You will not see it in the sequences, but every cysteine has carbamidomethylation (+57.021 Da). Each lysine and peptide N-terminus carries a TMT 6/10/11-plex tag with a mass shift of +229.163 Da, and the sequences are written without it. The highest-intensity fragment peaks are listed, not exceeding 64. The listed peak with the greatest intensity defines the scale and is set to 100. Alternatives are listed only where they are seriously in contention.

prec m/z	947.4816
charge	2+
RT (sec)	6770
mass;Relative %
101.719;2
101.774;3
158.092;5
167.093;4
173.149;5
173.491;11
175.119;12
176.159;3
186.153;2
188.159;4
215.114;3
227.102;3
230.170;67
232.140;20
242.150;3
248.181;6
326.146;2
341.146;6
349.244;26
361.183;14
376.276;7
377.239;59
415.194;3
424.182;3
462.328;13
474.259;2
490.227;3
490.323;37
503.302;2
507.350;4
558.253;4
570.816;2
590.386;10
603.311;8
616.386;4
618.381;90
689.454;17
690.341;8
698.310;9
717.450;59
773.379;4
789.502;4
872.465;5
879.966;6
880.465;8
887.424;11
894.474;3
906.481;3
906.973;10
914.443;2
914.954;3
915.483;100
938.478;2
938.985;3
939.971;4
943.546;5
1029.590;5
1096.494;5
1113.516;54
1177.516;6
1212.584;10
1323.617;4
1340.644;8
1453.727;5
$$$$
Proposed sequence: FIQVPENM(+15.99)SIEEGR 0.99
Modifications: oxidation on M8
Calculated mass: 1892.9505 Da
Error: -1.0 ppm
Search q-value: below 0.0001
Precursor neutral mass: 1892.949 Da
Fragment annotation: 175.12 (y1), 232.14 (y2), 361.18 (y3), 490.23 (y4), 603.31 (y5), 690.34 (y6), 1177.52 (y10), 377.24 (b1), 490.32 (b2), 618.38 (b3), 717.45 (b4), 943.55 (b6), 158.09 (y1-17), 215.11 (y2-17), 773.38 (y7-64), 887.42 (y8-64), 1113.52 (y10-64), 1212.58 (y11-64), 1340.64 (y12-64), 1453.73 (y13-64), 349.24 (a1), 462.33 (a2), 590.39 (a3), 689.45 (a4), 915.48 (prec-64^2+), 938.48 (prec-18^2+), 227.10 (PE internal), 242.15 (IQ internal), 341.15 (PEN internal), 230.17 (tag ion), 938.99 (prec-18^2+ M+1)

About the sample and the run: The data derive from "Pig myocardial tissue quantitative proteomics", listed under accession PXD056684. The analysed material came from Sus scrofa domesticus. The sample: strain: Large White; material: myocardial tissue. Enzyme: trypsin. MS instrument: Orbitrap Fusion | fragmentation: HCD.